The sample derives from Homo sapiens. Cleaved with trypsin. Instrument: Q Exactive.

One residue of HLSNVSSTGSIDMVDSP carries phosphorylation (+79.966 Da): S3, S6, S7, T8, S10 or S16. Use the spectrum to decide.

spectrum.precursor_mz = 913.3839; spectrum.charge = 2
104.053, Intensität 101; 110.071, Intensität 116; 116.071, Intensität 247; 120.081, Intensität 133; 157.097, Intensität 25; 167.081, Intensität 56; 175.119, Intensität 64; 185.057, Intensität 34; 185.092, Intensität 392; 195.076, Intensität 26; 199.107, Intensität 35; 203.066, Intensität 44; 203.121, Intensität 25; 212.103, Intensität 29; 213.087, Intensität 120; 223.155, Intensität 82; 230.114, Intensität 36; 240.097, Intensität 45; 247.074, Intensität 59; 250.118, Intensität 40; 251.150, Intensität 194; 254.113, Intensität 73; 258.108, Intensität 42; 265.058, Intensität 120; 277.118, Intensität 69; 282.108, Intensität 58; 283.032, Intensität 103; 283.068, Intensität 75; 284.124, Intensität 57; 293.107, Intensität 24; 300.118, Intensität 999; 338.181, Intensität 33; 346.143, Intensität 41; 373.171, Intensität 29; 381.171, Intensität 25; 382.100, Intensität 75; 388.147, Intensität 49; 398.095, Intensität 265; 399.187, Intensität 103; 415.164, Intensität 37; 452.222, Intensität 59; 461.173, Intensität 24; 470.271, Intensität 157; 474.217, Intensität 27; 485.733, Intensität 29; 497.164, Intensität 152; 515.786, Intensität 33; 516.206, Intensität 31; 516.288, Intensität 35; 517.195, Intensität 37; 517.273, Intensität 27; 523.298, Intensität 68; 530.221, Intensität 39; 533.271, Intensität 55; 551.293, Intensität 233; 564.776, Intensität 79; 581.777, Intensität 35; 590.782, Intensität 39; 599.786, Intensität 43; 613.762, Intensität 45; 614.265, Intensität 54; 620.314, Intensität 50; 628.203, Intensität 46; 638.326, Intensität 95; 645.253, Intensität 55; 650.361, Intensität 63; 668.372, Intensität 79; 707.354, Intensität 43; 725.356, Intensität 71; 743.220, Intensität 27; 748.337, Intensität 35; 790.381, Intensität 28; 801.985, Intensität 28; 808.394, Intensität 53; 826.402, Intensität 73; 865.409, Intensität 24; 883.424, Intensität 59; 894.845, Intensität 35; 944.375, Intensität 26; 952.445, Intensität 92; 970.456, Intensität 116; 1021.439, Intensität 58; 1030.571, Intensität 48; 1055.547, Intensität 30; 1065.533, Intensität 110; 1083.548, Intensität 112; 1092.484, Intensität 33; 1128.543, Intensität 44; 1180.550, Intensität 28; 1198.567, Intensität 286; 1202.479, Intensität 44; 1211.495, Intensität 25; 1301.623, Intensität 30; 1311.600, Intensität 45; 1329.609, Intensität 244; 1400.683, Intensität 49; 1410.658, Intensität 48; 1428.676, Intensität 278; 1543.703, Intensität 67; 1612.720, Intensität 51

y3 at 398.095, b12 at 1198.567 and b14 at 1428.676 can be matched with the modification on S16, but not with it on S10. The evidence from y3 at 398.095, b12 at 1198.567 and b14 at 1428.676 fits S16 and not T8. The ion evidence from y3 at 398.095, b12 at 1198.567 and b14 at 1428.676 matches a modified S16 and not a modification on S7. S16 carries the modification: HLSNVSSTGSIDMVDS(+79.97)P.

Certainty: very high, 99%
Marked peaks: 116.071 y1; 283.068 y2; 398.095 y3; 497.164 y4; 628.203 y5; 251.150 b2; 338.181 b3; 452.222 b4; 551.293 b5; 638.326 b6; 725.356 b7; 826.402 b8; 883.424 b9; 970.456 b10; 485.733 b10^2; 1083.548 b11; 1198.567 b12; 599.786 b12^2; 1329.609 b13; 1428.676 b14; 1543.703 b15; 185.092 y2-H3PO4; 265.058 y2-H2O; 300.118 y3-H3PO4; 399.187 y4-H3PO4; 530.221 y5-H3PO4; 645.253 y6-H3PO4; 620.314 b6-H2O; 808.394 b8-H2O; 865.409 b9-H2O; 952.445 b10-H2O; 1065.533 b11-H2O; 533.271 b11-H2O^2; 1180.550 b12-H2O; 590.782 b12-H2O^2; 1311.600 b13-H2O; 1410.658 b14-H2O; 1612.720 b16-H3PO4; 223.155 a2; 523.298 a5; 1055.547 a11; 1400.683 a14; 247.074 int(DM); 283.032 int(DS(+79.97)); 346.143 int(DMV); 373.171 int(GSID); 382.100 int(VDS(+79.97)); 104.053 imm M; 110.071 imm H